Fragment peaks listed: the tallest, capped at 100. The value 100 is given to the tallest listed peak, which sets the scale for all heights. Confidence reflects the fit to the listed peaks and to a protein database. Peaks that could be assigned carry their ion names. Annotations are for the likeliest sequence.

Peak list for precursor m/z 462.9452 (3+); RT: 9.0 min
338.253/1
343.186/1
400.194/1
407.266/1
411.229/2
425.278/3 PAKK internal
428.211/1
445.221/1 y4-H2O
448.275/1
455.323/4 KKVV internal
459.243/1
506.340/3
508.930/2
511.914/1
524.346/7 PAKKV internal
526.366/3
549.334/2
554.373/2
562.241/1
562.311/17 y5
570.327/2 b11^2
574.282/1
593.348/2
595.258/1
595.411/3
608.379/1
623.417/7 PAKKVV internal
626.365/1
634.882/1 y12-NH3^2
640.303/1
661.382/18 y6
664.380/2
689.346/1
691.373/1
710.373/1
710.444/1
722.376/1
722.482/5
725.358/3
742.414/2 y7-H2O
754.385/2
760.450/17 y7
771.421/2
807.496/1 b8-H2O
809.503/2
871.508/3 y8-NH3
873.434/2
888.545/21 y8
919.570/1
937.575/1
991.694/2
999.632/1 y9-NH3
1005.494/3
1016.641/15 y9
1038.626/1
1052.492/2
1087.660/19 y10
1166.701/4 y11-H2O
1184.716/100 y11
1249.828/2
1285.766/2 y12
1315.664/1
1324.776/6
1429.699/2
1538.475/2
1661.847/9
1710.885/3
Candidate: TTPAKKVVVSQTK
Estimated probability: 0.99
Elemental formula: C61H111N17O19
Error: -7.5 ppm
Matched intensity: 72%
Bonds covered: 9 of 12
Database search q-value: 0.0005
Residues the ladder does not order: V9-Q11, T12-K13

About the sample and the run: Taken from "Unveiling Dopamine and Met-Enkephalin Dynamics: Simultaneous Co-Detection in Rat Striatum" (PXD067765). The sample originates from Rattus norvegicus. The sample: material: striatal slice releasate; extract: C18 microbead capture. Which protease was used? None; the peptides were measured undigested. The mass spectrometer was timsTOF Pro 2.